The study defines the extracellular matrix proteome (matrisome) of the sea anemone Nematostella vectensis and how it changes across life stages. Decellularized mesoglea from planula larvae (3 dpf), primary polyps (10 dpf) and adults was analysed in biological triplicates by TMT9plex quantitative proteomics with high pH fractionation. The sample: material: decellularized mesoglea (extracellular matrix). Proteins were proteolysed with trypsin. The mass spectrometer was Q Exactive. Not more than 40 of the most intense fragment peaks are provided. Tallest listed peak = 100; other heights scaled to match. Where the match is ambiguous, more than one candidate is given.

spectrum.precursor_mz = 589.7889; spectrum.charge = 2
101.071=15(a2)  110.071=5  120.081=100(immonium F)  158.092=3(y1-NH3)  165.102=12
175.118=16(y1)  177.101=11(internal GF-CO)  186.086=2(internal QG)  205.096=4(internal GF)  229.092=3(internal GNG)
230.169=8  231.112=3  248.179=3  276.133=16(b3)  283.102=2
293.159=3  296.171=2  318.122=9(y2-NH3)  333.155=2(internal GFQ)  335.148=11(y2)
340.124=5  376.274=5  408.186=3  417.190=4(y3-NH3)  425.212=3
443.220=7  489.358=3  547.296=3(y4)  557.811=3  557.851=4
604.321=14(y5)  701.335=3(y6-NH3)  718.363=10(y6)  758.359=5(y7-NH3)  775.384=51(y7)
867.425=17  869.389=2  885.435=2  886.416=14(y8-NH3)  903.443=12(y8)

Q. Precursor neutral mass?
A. 1177.563 Da = 2 × (m/z − 1.00728).

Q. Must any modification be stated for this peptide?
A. The answer is yes: carbamidomethylation on C10.

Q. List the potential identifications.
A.
#1 AGFQGNGIVC(cam)R, firm

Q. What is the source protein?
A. EGF-like domain-containing protein (NEMVEDRAFT_v1g80370, A7RGE4), residues 156 to 166.

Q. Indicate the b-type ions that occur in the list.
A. b3.

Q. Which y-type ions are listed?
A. y1, y2, y4, y5, y6, y7 and y8.

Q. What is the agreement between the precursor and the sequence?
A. With a calculated m/z of 589.7904, the error comes to -2.5 ppm.